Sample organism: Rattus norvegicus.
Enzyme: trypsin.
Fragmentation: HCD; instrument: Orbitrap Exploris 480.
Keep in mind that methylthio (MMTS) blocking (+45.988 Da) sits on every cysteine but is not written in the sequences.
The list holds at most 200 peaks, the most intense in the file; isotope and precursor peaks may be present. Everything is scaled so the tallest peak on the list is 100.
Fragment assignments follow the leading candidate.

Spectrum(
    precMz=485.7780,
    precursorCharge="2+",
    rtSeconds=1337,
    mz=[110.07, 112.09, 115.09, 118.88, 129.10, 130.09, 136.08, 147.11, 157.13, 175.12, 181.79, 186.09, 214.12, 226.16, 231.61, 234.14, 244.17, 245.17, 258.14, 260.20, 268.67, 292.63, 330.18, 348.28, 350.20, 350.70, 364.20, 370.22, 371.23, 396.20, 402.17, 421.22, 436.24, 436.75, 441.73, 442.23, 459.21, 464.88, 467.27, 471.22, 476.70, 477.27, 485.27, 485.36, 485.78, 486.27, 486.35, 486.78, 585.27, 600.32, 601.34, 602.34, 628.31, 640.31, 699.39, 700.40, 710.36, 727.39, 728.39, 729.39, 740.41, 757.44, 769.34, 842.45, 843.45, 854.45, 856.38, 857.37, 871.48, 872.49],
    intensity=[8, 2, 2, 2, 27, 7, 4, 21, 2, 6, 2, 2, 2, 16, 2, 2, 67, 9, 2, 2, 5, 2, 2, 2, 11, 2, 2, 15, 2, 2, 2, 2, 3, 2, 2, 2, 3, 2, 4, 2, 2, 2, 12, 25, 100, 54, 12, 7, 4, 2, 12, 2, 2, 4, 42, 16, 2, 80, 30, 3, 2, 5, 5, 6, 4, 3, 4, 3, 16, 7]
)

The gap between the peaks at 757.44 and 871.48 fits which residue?
The match is asparagine (N): gap 114.04, residue mass 114.04.

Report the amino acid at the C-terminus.
Lysine, written K.

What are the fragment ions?
y1 = 147.11, y2 = 244.17, y5 = 601.34, y6 = 757.44, y7 = 871.48, y7(2+) = 436.24, b2 = 214.12, b3 = 370.22, b4 = 467.27, b4(2+) = 234.14, b6 = 727.39, b6(2+) = 364.20, y1-H2O = 129.10, y1-NH3 = 130.09, y2-H2O = 226.16, y4-H2O = 486.27, y6-NH3 = 740.41, y7-NH3 = 854.45, b6-NH3 = 710.36, a6 = 699.39, precursor-NH3(2+) = 477.27, precursor(2+) = 485.78, immonium R-NH3 = 112.09, immonium Y = 136.08, y2 iso1 = 245.17, b3 iso1 = 371.23, y5 iso1 = 602.34, a6 iso1 = 700.40, b6 iso1 = 728.39, b6 iso2 = 729.39, y7 iso1 = 872.49

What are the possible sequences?
VNRPPYPK
Estimated confidence: secure, 99%
Alternatives: none

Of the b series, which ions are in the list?
b2, b3, b4 and b6.